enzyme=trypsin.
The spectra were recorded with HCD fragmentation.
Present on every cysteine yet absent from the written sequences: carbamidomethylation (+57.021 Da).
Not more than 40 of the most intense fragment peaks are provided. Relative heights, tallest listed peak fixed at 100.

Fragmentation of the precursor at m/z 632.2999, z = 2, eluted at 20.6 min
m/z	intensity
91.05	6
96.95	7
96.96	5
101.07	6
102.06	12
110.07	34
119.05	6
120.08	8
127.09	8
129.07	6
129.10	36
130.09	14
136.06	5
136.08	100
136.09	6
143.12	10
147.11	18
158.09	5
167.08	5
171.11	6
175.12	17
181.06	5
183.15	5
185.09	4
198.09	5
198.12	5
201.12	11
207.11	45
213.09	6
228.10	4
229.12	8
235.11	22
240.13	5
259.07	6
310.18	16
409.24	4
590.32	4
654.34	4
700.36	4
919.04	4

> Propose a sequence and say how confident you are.
YAVEM(+15.99)SSAVYK
Probability correct: 0.98

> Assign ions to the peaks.
102.06 [immonium E] | 129.10 [y1-H2O] | 130.09 [y1-NH3] | 136.08 [immonium Y] | 143.12 [internal-AV-CO] | 147.11 [y1] | 171.11 [internal-AV] | 201.12 [internal-VE-CO] | 207.11 [a2] | 229.12 [internal-VE] | 235.11 [b2] | 310.18 [y2] | 409.24 [y3] | 654.34 [y6]

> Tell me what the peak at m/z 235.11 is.
The ion b2 accounts for m/z 235.11: the first 2 residues (YA), charge 1+.

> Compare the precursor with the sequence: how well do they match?
Computed m/z 632.2999, giving 0.0 ppm error.

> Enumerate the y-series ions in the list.
y1, y2, y3 and y6.